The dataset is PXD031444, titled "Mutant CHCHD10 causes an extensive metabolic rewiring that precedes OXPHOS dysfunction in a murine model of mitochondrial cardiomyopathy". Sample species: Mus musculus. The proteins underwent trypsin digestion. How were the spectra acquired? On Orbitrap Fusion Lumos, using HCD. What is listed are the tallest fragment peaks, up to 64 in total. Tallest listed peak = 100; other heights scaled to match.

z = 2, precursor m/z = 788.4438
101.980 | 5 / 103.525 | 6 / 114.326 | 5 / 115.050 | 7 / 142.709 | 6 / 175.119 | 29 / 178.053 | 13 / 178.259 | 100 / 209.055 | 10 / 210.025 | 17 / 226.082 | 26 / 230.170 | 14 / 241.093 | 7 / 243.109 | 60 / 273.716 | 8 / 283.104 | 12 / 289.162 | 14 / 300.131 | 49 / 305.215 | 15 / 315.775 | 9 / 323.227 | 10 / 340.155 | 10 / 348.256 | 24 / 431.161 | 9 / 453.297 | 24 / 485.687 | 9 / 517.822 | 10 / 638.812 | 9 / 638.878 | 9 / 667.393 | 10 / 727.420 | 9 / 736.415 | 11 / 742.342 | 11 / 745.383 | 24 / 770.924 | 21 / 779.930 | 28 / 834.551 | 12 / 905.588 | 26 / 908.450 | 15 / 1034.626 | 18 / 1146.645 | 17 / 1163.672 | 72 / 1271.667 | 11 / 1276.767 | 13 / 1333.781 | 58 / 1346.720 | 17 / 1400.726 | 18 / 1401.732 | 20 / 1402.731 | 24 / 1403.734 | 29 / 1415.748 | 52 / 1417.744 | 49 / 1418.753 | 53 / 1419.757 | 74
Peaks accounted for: 175.119 (y1+), 226.082 (b2-NH3+), 243.109 (b2+), 283.104 (b3-NH3+), 289.162 (y2+), 300.131 (b3+), 305.215 (whole tag), 453.297 (y5++), 517.822 (y6++), 638.878 (y8++), 667.393 (y9++), 742.342 (b7+), 779.930 (p-NH3++), 834.551 (y4+), 905.588 (y5+), 1034.626 (y6+), 1146.645 (y7-NH3+), 1163.672 (y7+), 1276.767 (y8+), 1333.781 (y9+)
Putative peptide: NQGIEEALK[+304.2071]NR - firm
Modified residues: a TMTpro tag on K9; Molecular formula: C60[13C]7H115N19[15N]2O22; Calculated monoisotopic mass: 1574.8701 Da; Share of listed intensity explained: 42%; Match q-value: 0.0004; Source protein: Vinculin (Vcl, Q64727); Location: 220-230; Protein's organism: Mus musculus; Observed mass: 1574.873 Da; Residues the ladder does not order: N1-Q2, L8-K9